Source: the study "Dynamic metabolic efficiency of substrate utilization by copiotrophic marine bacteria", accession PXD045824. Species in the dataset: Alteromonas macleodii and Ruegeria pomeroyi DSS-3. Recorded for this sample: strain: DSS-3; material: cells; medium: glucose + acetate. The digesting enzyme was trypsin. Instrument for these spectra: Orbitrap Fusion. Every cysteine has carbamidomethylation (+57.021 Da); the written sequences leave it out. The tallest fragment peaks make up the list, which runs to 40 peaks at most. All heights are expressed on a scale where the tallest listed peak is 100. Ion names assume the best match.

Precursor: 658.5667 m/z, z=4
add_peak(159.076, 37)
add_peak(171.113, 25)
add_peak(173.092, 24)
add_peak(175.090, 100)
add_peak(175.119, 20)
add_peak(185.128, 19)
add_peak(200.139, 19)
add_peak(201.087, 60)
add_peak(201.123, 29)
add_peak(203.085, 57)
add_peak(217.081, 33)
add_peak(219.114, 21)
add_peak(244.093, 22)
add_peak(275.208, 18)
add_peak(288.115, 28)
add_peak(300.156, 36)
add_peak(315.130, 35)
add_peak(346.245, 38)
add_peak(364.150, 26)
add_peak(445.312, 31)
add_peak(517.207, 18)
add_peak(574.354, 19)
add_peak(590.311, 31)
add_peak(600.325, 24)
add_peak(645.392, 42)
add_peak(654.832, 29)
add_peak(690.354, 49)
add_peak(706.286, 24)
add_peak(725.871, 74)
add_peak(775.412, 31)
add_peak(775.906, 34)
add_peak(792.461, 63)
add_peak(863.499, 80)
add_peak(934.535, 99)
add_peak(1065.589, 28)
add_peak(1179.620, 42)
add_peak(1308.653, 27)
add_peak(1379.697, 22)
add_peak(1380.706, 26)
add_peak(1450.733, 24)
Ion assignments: 275.208 [y2 +KK]; 346.245 [y3 +A]; 445.312 [y4 +V]; 574.354 [y5 +E]; 645.392 [y6 +A]; 792.461 [y7 +F]; 863.499 [y8 +A]; 934.535 [y9 +A]; 1179.620 [y11 +NM]; 590.311 [y11²⁺]; 1308.653 [y12 +E]; 654.832 [y12²⁺]; 1379.697 [y13 +A]; 690.354 [y13²⁺]; 1450.733 [y14 +A]; 725.871 [y14²⁺]; 775.412 [y15²⁺ +V]; 203.085 [b2 +AM]; 706.286 [b7-H2O]; 175.090 [a2]; 159.076 [AS internal]; 171.113 [VA internal]; 173.092 [AE-CO internal]; 200.139 [AK internal]; 201.087 [AE internal]; 217.081 [TD internal]; 219.114 [FA internal]; 244.093 [EN internal]; 300.156 [AEV internal]; 315.130 [AEN internal]; 364.150 [TDF internal]; 1380.706 [y13 13C]
Possible identities:
1. AMTDFASASAEVAAENMAAFAEVAKK (99%)
Mass error: +0.8 ppm
Bond coverage: 14 of 25
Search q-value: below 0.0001
Protein: Phasin, PhaP (phaP, Q5LTW7)
Protein positions: 81-106
Taxon: Ruegeria pomeroyi
Residues whose order the peaks leave open: A1-M2, T3-E11, N16-M17